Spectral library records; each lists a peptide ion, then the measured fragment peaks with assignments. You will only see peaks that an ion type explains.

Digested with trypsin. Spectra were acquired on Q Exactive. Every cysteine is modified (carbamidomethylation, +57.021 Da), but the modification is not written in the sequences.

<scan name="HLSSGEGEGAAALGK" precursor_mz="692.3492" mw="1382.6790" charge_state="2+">
<x>1133.545 1067.468 996.440 925.411 854.365 587.353 463.207 388.255 317.219 258.109 251.150 242.151 223.156 204.135 186.124 147.113 130.087 129.103 110.072</x>
<abundance>19 5 6 6 38 5 5 7 12 11 73 53 70 38 7 21 14 28 100</abundance>
<ann>"y13+" "b12+" "b11+" "b10+" "b9+" "y7+" "b10++" "y4+" "y3+" "int EGA" "b2+" "int ALG" "a2+" "y2+" "y2-H2O+" "y1+" "y1-NH3+" "y1-H2O+" "Imm-H"</ann>
</scan>
Confidence: secure

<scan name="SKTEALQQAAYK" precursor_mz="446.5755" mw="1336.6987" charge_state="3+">
<x>708.368 691.343 630.346 580.309 563.283 517.263 499.253 452.252 381.218 310.178 302.135 292.166 271.140 216.135 147.113 136.076 130.087 129.103 101.070</x>
<abundance>11 32 10 19 33 45 32 40 25 62 30 9 15 30 58 80 36 100 54</abundance>
<ann>"y6+" "y6-NH3+" "b6+" "y5+" "y5-NH3+" "b5+" "b5-H2O+" "y4+" "y3+" "y2+" "int TEA" "y2-H2O+" "int QAA" "b2+" "y1+" "Imm-Y" "y1-NH3+" "y1-H2O+" "Imm-Q"</ann>
</scan>
Confidence: secure